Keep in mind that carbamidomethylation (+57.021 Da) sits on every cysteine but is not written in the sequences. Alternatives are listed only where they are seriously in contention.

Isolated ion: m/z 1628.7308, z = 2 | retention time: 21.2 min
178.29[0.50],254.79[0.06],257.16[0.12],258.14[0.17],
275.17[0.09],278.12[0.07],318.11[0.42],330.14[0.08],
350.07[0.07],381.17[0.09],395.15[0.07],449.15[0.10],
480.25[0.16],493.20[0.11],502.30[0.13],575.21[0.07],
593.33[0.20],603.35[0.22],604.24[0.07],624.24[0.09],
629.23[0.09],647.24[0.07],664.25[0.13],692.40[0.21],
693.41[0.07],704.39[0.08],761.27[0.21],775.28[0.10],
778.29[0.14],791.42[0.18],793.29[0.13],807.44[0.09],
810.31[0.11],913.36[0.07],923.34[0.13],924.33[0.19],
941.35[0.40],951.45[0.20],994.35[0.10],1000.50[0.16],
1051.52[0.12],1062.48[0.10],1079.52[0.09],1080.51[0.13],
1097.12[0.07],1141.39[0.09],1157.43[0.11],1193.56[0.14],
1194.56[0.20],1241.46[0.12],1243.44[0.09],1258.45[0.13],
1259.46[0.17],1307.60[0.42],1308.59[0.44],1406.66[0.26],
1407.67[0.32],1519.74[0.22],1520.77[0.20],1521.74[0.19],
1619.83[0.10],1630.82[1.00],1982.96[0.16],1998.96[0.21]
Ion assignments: 275.17 y2 | 502.30 y4 | 603.35 y5 | 704.39 y6 | 791.42 y7 | 951.45 y8 | 1079.52 y9 | 1193.56 y10 | 1307.60 y11 | 1406.66 y12 | 1519.74 y13 | 1998.96 y18 | 318.11 b3 | 449.15 b4 | 664.25 b6 | 778.29 b7 | 941.35 b8 | 1157.43 b10 | 1258.45 b11 | 257.16 y2-H2O | 258.14 y2-NH3 | 1062.48 y9-NH3 | 761.27 b7-NH3 | 923.34 b8-H2O | 924.33 b8-NH3 | 1241.46 b11-NH3 | 913.36 a8 | 278.12 internal NY | 330.14 internal SQN | 480.25 internal PGPEV | 493.20 internal SQNY | 593.33 internal PGPEVI | 1259.46 b11 isotope | 1308.59 y11 isotope
Likeliest peptide: DAMMSQNYSETPGPEVIVNNQCSTTNLQK
Certainty: very strong
PTMs: only the fixed ones; Molecular formula: C133H214N38O51S3; Calculated mass: 3255.4482 Da; Error: -0.4 ppm; Intensity explained: 55%; Backbone bonds with an ion: 18 of 28; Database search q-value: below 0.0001; Protein match: A-kinase anchor protein 4 (Akap4, Q60662); Location: 739-767; Measured neutral mass: 3255.447 Da; Order not fixed by the main ion series: D1-M3, S5-Q6, S9-E10, P12-V16, N26-L27, Q28-K29

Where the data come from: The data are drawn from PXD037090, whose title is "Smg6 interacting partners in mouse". In terms of species, the sample is from Mus musculus. Experimental condition: material: chromatoid body from testis; genotype: control (Smg6 floxed, Ngn3-Cre negative); extract: DDX4 immunoprecipitation (chromatoid body isolation). The digestion used trypsin. Fragmentation: HCD; instrument: LTQ Orbitrap Elite.